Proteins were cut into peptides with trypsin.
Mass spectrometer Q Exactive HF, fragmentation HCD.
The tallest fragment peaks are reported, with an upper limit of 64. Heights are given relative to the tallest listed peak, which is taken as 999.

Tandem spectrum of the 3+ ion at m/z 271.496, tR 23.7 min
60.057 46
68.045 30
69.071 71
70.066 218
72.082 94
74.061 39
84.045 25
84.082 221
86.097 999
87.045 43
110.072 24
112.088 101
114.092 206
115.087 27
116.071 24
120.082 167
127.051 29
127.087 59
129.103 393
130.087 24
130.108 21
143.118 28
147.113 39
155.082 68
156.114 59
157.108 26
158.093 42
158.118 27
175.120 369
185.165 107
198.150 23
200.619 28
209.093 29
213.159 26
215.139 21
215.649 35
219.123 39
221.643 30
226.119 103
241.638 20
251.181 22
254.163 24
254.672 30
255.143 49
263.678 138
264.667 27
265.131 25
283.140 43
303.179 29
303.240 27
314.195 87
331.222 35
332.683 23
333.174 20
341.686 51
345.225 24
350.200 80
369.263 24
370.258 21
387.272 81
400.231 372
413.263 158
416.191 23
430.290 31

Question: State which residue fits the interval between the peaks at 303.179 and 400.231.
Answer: A residue mass of 97.053, that of proline (P), matches the observed gap of 97.052.

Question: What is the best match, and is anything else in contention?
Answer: IGNKPAGR
Estimated probability: 0.98

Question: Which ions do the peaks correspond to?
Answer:
- y(1), 175.120
- y(3), 303.179
- y(4), 400.231
- y(4)^2+, 200.619
- y(5)^2+, 264.667
- y(7)^2+, 350.200
- y(1)-H2O, 157.108
- y(1)-NH3, 158.093
- y(7)-NH3^2+, 341.686
- a(2), 143.118
- internal PAG, 226.119
- imm P, 70.066
- imm K-NH3, 84.082
- imm L/I, 86.097
- imm R-NH3, 112.088

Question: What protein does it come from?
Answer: Peptidyl-prolyl cis-trans isomerase E (PPIE, Q9UNP9), residues 148 to 155.